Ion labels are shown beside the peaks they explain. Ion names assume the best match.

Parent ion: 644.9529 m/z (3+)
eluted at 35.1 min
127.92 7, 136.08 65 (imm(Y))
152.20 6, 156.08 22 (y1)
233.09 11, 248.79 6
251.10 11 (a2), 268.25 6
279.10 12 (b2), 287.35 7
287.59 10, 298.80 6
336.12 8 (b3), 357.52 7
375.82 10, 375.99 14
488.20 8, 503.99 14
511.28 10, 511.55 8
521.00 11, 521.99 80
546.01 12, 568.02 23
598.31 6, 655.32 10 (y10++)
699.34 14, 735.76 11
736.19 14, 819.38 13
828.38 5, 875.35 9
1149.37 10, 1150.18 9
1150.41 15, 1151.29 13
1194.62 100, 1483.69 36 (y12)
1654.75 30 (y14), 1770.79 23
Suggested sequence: YDGNSSDPENWDRKLH [90%]
PTMs: none
Error: -1.5 ppm
Share of listed intensity explained: 28%
Cleavages seen: 5 of 15
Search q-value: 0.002
Source protein: BTB/POZ domain-containing protein 10 (BTBD10, Q9BSF8)
Position in protein: 8-23
Species: Homo sapiens
Neutral mass: 1931.837 Da
Order taken from the database: Y1-D2, D7-L15

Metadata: Derived from Homo sapiens. Cell pellets lysed in IGEPAL buffer; serial immunoaffinity capture (BB7.2 then W6/32); acid elution, 5 kDa filter, C18 desalting, iRT spike; nanoLC-MS/MS on Q Exactive Plus, DDA, HCD. Conditions of this sample: strain: SU-DIPG38; material: cultured cells; health: diffuse intrinsic pontine glioma; medium: tumor stem medium; extract: HLA-A2 peptide pull-down (BB7.2); method: Q Exactive Plus, nanoLC-MS/MS DDA. The peptides went into the measurement without being digested by a protease.